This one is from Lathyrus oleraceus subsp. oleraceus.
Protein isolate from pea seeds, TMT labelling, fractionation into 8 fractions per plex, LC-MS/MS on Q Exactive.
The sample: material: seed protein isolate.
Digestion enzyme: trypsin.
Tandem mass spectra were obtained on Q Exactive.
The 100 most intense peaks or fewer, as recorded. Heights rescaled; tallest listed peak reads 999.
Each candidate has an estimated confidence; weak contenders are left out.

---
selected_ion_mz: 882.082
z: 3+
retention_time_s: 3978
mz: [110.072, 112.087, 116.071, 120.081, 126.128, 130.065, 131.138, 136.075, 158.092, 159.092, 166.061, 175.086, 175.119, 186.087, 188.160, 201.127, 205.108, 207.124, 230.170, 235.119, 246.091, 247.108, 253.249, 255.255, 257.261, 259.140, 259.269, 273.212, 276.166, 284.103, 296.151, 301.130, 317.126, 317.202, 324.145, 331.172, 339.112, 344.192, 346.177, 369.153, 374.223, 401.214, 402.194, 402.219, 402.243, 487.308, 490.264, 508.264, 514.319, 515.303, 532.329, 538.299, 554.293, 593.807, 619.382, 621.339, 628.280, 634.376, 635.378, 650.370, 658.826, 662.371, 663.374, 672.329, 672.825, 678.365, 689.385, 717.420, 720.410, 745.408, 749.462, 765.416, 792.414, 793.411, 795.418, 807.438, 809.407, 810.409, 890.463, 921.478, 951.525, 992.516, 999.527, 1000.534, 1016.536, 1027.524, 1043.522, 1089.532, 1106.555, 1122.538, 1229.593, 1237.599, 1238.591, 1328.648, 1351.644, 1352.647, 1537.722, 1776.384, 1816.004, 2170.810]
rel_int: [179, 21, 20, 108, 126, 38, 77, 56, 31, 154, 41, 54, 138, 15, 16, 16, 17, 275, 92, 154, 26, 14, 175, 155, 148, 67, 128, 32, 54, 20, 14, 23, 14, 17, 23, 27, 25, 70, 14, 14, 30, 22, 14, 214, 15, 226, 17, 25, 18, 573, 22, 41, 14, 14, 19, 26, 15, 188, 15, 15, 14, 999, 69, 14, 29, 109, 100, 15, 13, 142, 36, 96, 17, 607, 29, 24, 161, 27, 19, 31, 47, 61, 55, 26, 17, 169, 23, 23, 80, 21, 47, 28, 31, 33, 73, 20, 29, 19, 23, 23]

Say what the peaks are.
y(1) +R at 175.119, y(2) +T at 276.166, y(4) +YV at 538.299, b(2) +(+229.16)-DG at 402.219, b(3) +I at 515.303, b(4) +F at 662.371, b(5) +M at 793.411, b(6) +P at 890.463, b(7) +H at 1027.524, y(1)-NH3 at 158.092, y(2)-NH3 at 259.140, y(5)-CH4SO at 621.339, y(7)-CH4SO at 807.438, y(8)-CH4SO at 921.478, y(9)-CH4SO at 992.516, y(10)-CH4SO at 1106.555, a(1) at 317.202, a(2) at 374.223, a(3) at 487.308, a(4) at 634.376, a(5) at 765.416, a(7) at 999.527, internal NA at 186.087, internal PH-CO at 207.124, internal PH at 235.119, internal HW-CO at 296.151, internal WN at 301.130, internal HW at 324.145, imm(H) at 110.072, imm(R-NH3) at 112.087, imm(F) at 120.081, imm(Y) at 136.075, imm(W) at 159.092, whole tag at 230.170, reporter ion at 126.128, reporter ion at 131.138, a(4) isotope at 635.378, b(4) isotope at 663.374, a(7) isotope at 1000.534

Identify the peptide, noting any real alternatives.
1. (+229.16)-DGIFMPHWNM(+15.99)NANSVM(+15.99)YVTR (85%)
2. (+229.16)-DGIFM(+15.99)PHWNM(+15.99)NANSVMYVTR (5%)

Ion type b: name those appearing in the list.
b2, b3, b4, b5, b6 and b7.

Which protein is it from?
Cupin type-1 domain-containing protein (KIW84_032049, A0A9D4XTC5, Pisum sativum), residues 435 to 454.

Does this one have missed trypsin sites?
Zero missed sites.

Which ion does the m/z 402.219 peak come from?
The signal at m/z 402.219 is annotated b(2): the first 2 residues (DG), charge 1+.